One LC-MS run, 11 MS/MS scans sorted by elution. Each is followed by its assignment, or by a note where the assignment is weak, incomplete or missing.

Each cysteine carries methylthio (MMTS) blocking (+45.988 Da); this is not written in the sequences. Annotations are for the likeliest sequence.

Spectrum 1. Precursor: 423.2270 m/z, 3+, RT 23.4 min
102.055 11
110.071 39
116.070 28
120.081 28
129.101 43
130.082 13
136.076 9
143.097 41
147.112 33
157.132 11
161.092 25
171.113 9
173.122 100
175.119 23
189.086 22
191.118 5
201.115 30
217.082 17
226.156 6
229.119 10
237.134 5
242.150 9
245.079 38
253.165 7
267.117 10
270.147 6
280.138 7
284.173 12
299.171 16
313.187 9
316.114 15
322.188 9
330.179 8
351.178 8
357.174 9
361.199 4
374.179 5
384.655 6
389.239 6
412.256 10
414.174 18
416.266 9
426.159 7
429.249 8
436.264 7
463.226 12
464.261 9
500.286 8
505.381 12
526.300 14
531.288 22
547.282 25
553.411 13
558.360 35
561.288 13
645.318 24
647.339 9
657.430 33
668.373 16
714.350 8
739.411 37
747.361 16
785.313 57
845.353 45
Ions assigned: 147.112 is y1 +K, 389.239 is y3 +LE, 526.300 is y4 +H, 299.171 is y5++ +A, 668.373 is y6 +A, 739.411 is y7 +A, 229.119 is b2 +LD, 129.101 is y1-H2O, 102.055 is imm E, 110.071 is imm H
Putative peptide: LDEAVAAAHLEK via the M+1 peak (confidence 0.90)

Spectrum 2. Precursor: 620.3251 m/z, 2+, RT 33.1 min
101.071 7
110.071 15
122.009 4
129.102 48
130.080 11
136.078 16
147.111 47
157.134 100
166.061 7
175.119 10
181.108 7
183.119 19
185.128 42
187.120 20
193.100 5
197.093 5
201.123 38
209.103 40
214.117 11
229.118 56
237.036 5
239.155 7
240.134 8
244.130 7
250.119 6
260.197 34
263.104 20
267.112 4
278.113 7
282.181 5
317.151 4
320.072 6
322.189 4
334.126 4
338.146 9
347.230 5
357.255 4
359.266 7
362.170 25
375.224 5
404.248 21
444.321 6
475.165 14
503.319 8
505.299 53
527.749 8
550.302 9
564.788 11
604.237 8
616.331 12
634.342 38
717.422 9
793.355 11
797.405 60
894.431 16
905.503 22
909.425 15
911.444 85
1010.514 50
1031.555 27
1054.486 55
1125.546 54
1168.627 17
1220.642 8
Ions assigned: 147.111 is y1 +K, 260.197 is y2 +L, 347.230 is y3 +S, 404.248 is y4 +G, 505.299 is y5 +T, 634.342 is y6 +E, 797.405 is y7 +Y, 911.444 is y8 +N, 1010.514 is y9 +V, 1125.546 is y10 +D, 229.118 is b2 +ID, 129.102 is y1-H2O, 616.331 is y6-H2O, 894.431 is y8-NH3, 201.123 is a2, 214.117 is int. VN, 250.119 is int. NY-CO, 278.113 is int. NY, 136.078 is imm Y
Putative peptide: IDVNYETGSLK via the M+1 peak (confidence 0.90)

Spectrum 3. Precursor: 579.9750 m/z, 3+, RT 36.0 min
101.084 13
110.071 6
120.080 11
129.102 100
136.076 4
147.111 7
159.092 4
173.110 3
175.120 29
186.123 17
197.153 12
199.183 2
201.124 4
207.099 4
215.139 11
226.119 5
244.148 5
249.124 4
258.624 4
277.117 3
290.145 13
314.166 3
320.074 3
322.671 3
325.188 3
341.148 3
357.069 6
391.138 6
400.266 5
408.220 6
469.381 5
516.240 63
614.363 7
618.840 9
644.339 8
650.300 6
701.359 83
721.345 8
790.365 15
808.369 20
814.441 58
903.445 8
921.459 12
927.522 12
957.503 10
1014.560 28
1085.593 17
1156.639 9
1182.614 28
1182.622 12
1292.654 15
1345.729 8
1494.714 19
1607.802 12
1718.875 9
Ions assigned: 175.120 is y1 +R, 290.145 is y2 +D, 516.240 is y4 +PE, 258.624 is y4++, 644.339 is y5 +K, 322.671 is y5++, 701.359 is y6 +G, 814.441 is y7 +L, 927.522 is y8 +I, 1014.560 is y9 +S, 1085.593 is y10 +A, 1156.639 is y11 +A, 650.300 is b6, 721.345 is b7 +A, 808.369 is b8 +S, 921.459 is b9 +I, 790.365 is b8-H2O, 903.445 is b9-H2O, 186.123 is int. GK, 201.124 is int. SI
Putative peptide: KLCSTAASILGKPEDR via the M+3 peak (confidence 0.90)

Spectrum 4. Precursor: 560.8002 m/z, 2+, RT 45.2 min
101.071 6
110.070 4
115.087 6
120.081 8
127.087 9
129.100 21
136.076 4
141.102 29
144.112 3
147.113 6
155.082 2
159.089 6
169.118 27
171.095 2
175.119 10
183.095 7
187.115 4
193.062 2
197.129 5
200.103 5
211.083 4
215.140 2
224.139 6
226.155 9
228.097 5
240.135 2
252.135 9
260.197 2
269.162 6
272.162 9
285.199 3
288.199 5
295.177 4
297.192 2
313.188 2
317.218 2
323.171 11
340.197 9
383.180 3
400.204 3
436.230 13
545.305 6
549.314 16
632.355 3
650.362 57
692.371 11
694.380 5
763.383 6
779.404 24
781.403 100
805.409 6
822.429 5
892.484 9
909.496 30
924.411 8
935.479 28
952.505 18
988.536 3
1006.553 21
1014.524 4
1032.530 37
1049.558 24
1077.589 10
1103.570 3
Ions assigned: 175.119 is y1 +R, 436.230 is y3 +FN, 549.314 is y4 +L, 650.362 is y5 +T, 781.403 is y6 +M, 952.505 is y7 +K[Carbamyl], 1049.558 is y8 +P, 340.197 is b3 +APK[Carbamyl], 632.355 is y5-H2O, 935.479 is y7-NH3, 1032.530 is y8-NH3, 323.171 is b3-NH3, 141.102 is a2, 197.129 is int. TL-H2O, 215.140 is int. TL, 269.162 is int. PK[Carbamyl], 400.204 is int. PK[Carbamyl]M, 120.081 is imm F
Putative peptide: APK[Carbamyl]MTLFNR (confidence 0.90)

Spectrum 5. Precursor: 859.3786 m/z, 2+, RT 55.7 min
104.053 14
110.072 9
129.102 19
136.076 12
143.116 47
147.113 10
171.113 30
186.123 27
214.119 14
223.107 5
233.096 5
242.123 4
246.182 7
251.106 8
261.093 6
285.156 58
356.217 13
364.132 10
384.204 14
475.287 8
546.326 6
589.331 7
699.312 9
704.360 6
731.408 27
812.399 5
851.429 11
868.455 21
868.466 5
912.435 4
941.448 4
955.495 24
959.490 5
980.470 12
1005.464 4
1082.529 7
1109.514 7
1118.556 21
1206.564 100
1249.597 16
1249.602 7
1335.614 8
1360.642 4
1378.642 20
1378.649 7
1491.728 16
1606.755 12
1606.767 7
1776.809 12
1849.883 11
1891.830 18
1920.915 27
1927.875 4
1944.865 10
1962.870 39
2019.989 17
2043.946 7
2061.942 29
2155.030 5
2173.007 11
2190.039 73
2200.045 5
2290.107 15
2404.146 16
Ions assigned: 589.331 is y5, 704.360 is y6 +D, 851.429 is y7 +F, 980.470 is y8 +E, 1109.514 is y9 +E, 1206.564 is y10 +P, 1335.614 is y11 +E, 251.106 is b2 +YS, 233.096 is b2-H2O, 364.132 is b3-H2O, 223.107 is a2, 104.053 is imm M, 136.076 is imm Y
Putative peptide: YSMEPEEFDSDVLR via the M+1 peak (confidence 0.99)

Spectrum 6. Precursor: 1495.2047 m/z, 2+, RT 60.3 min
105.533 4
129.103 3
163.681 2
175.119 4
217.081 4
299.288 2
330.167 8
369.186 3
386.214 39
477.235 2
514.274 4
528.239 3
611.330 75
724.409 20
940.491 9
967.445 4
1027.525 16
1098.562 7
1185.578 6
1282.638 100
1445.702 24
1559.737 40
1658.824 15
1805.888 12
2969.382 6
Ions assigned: 175.119 is y1 +R, 386.214 is y4 +PGG, 514.274 is y5 +Q, 611.330 is y6 +P, 724.409 is y7 +L, 940.491 is y9 +SE, 1027.525 is y10 +S, 1098.562 is y11 +A, 1185.578 is y12 +S, 1282.638 is y13 +P, 1445.702 is y14 +Y, 1559.737 is y15 +N, 1658.824 is y16 +V, 1805.888 is y17 +F, 217.081 is b2 +SE, 330.167 is b3 +L, 477.235 is b4 +F, 967.445 is b9, 369.186 is y4-NH3
Putative peptide: SELFSSTNTGSAFVNYPSASSELPQPGGR via the M+2 peak (confidence 0.98)

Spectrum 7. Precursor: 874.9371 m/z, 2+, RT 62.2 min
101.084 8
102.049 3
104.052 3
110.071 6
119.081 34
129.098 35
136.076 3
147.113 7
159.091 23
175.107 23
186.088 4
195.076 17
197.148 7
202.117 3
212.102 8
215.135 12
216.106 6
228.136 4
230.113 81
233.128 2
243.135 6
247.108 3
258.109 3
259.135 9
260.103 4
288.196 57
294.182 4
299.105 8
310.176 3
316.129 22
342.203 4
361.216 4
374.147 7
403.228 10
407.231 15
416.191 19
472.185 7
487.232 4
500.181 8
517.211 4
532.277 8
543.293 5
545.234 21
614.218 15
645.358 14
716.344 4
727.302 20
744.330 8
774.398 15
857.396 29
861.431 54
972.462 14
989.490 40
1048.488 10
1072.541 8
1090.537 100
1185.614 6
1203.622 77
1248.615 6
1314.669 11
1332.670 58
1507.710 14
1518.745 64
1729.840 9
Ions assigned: 403.228 is y3 +DLR, 532.277 is y4 +E, 645.358 is y5 +L, 774.398 is y6 +E, 861.431 is y7 +S, 989.490 is y8 +Q, 1090.537 is y9 +T, 1203.622 is y10 +L, 1332.670 is y11 +E, 1518.745 is y12 +W, 230.113 is b2 +TQ, 416.191 is b3 +W, 545.234 is b4 +E, 972.462 is y8-NH3, 1185.614 is y10-H2O, 212.102 is b2-H2O, 202.117 is a2, 243.135 is int. EL, 316.129 is int. WE, 159.091 is imm W
Putative peptide: TQWELTQSELEDLR via the M+1 peak (confidence 0.90)

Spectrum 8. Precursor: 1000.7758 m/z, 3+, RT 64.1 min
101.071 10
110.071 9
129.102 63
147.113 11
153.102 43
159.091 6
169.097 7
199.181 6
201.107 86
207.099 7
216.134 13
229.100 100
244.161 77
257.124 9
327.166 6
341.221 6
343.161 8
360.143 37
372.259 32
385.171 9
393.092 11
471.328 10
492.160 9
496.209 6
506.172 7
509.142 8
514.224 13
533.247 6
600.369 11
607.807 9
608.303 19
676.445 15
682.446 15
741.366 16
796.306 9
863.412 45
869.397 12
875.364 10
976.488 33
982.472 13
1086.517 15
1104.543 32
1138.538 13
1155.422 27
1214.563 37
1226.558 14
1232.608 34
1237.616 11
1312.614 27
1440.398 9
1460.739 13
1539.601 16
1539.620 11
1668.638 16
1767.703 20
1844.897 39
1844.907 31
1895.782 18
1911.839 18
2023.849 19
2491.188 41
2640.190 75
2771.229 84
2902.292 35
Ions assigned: 147.113 is y1 +K, 244.161 is y2 +P, 372.259 is y3 +K, 471.328 is y4 +V, 600.369 is y5 +E, 863.412 is y7 +CN, 976.488 is y8 +I, 1104.543 is y9 +Q, 1232.608 is y10 +Q, 1460.739 is y12 +EV, 1844.897 is y16, 1138.538 is y20++, 2491.188 is y23 +GGT, 2640.190 is y24 +C, 2771.229 is y25 +M, 2902.292 is y26 +M, 229.100 is b2 +PM, 360.143 is b3 +M, 509.142 is b4 +C, 1155.422 is b11, 1539.601 is b15, 1668.638 is b16 +E, 1767.703 is b17 +V, 1895.782 is b18 +Q, 2023.849 is b19 +Q, 129.102 is y1-H2O, 607.807 is y10-H2O++, 608.303 is y10-NH3++, 1086.517 is y19-NH3++, 875.364 is b17-H2O++, 201.107 is a2, 169.097 is int. PA, 216.134 is int. SK, 257.124 is int. QQ, 343.161 is int. NEV, 385.171 is int. PATD, 393.092 is int. CNE, 492.160 is int. CNEV, 506.172 is int. ICNE, 101.071 is imm Q
Putative peptide: PMMCGGTSESKPATDEVQQICNEVKPK via the M+1 peak (confidence 0.99)

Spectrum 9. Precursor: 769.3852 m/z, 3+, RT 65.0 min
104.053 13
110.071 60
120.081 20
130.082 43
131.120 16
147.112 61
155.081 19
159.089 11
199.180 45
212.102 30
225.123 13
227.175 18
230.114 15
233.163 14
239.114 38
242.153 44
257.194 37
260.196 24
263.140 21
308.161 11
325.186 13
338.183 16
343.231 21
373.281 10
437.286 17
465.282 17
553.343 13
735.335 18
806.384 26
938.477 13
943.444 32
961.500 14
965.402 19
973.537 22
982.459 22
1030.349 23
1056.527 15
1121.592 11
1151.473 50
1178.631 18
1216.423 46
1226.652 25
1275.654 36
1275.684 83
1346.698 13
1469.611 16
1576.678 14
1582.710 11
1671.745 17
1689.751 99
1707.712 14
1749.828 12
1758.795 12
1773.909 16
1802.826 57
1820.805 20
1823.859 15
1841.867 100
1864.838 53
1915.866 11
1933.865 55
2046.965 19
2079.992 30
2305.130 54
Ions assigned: 147.112 is y1 +K, 806.384 is y8, 943.444 is y9 +H, 1056.527 is y10 +L, 1749.828 is y17, 1864.838 is y18 +N[Deamidated], 982.459 is y19++ +V, 230.114 is b2 +QT, 212.102 is b2-H2O, 325.186 is b3-H2O, 104.053 is imm M, 110.071 is imm H
Putative peptide: QTIVN[Deamidated]SCSTVGLLHAAANNMSK (confidence 0.60); else QTIVNSCSTVGLLHAAANNMSK via the M+1 peak (confidence 0.30)
Deamidation and a 13C precursor both add about 1 Da.

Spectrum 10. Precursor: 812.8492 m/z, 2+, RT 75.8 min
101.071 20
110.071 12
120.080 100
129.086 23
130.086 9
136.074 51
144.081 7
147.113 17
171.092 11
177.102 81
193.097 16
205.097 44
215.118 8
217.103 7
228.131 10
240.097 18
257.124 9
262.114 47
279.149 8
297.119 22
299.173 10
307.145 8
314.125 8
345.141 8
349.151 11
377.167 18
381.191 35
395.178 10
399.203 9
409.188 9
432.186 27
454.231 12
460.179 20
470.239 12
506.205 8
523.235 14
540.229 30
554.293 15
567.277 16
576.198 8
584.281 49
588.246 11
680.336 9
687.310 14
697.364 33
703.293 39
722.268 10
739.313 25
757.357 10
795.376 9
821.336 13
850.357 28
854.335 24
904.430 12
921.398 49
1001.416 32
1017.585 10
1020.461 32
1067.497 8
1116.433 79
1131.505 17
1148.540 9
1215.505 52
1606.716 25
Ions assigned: 147.113 is y1 +K, 395.178 is y3 +VC, 523.235 is y4 +Q, 739.313 is y6 +SE, 854.335 is y7 +D, 1001.416 is y8 +F, 1116.433 is y9 +D, 1215.505 is y10 +V, 205.097 is b2 +GF, 262.114 is b3 +G, 409.188 is b4 +F, 130.086 is y1-NH3, 377.167 is y3-H2O, 506.205 is y4-NH3, 177.102 is a2, 381.191 is a4, 345.141 is int. SEQ, 101.071 is imm Q, 120.080 is imm F
Putative peptide: GFGFVDFDSEQVCK via the M+1 peak (confidence 0.99)

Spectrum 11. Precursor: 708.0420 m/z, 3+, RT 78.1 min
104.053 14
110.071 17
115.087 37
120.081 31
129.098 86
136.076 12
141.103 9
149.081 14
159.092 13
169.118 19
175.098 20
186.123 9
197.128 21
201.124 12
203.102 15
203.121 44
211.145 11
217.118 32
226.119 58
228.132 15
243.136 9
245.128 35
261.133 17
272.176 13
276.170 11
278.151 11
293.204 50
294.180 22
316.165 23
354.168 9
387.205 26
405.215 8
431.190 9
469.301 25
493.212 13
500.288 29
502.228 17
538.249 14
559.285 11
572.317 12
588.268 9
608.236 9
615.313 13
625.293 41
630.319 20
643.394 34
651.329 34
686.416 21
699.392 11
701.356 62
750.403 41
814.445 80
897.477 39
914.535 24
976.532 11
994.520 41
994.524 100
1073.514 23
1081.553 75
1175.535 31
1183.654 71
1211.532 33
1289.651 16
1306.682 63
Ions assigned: 294.180 is y2 +FK, 538.249 is y4 +DE, 651.329 is y5 +L, 750.403 is y6 +V, 897.477 is y7 +F, 994.524 is y8 +P, 1081.553 is y9 +S, 1306.682 is y11 +PQ, 559.285 is b5, 630.319 is b6 +A, 701.356 is b7 +A, 814.445 is b8 +L, 276.170 is y2-H2O, 405.215 is y3-H2O, 1289.651 is y11-NH3, 149.081 is b3-H2O++, 316.165 is int. PFA, 431.190 is int. DPFA, 500.288 is int. PFAAL, 120.081 is imm F
Putative peptide: AKDPFAALPQSPFVLDEFK via the M+2 peak (confidence 0.99)

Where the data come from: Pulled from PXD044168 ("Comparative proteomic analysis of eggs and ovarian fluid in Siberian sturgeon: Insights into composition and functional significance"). The analysed material came from Acipenser baerii. Digestion: trypsin. Run on Orbitrap Exploris 480.